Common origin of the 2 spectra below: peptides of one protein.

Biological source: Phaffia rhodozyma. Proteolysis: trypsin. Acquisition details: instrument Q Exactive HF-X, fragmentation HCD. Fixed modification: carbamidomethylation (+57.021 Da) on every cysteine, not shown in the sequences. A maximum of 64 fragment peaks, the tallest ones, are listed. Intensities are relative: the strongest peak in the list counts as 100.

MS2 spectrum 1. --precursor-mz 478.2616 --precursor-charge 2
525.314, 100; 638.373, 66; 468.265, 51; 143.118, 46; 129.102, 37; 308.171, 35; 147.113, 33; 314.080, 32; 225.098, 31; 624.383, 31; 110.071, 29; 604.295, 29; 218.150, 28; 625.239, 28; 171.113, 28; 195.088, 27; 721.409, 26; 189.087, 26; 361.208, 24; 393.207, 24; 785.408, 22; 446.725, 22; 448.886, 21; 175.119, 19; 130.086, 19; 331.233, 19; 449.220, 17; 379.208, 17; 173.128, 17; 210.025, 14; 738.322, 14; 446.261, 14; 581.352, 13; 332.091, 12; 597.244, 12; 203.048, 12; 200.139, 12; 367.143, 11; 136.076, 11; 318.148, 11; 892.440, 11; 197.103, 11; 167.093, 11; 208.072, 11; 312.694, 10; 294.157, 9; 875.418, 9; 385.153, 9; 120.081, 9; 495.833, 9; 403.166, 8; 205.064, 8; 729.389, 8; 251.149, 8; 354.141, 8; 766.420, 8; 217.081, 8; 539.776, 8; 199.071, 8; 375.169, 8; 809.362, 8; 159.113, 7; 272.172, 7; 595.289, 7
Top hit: GLM[Oxidation]GIGHVR, almost certain
Peak annotations: 175.12 y1, 468.27 y4, 581.35 y5, 638.37 y6, 785.41 y7, 393.21 y7++, 171.11 b2, 318.15 b3, 375.17 b4, 721.41 y7-CH4SO, 361.21 y7-CH4SO++, 143.12 a2, 446.26 parent-CH4SO++, 294.16 internal GHV, 308.17 internal IGH, 110.07 Imm-H

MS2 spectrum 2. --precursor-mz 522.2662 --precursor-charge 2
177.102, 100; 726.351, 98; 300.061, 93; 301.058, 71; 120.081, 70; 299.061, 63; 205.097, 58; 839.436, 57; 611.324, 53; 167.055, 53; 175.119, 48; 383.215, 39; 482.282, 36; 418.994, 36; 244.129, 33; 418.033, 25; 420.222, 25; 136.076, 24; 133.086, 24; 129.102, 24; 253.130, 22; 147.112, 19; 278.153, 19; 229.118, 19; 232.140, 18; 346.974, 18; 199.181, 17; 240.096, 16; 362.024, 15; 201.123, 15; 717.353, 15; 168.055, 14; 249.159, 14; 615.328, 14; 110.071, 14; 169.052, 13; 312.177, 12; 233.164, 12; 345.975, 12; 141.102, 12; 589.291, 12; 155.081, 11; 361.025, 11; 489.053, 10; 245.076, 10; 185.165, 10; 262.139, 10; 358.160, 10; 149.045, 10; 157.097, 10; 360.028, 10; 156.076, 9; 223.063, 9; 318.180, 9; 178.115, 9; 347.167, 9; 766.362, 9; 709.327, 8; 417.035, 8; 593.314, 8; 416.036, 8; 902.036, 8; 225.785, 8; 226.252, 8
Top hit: GFLDEVAHR, almost certain
Peak annotations: 175.12 y1, 312.18 y2, 383.22 y3, 482.28 y4, 611.32 y5, 726.35 y6, 839.44 y7, 420.22 y7++, 205.10 b2, 318.18 b3, 593.31 y5-H2O, 709.33 y6-NH3, 177.10 a2, 201.12 internal LD-CO, 229.12 internal LD, 245.08 internal DE, 358.16 internal LDE, 110.07 Imm-H, 120.08 Imm-F

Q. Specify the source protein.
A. Glutamate--tRNA ligase, mitochondrial (A0A0F7SPN7).

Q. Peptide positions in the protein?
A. GLMGIGHVR (604-612), GFLDEVAHR (651-659).

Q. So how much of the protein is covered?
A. They cover 2% of the protein, 18 of its 1097 residues.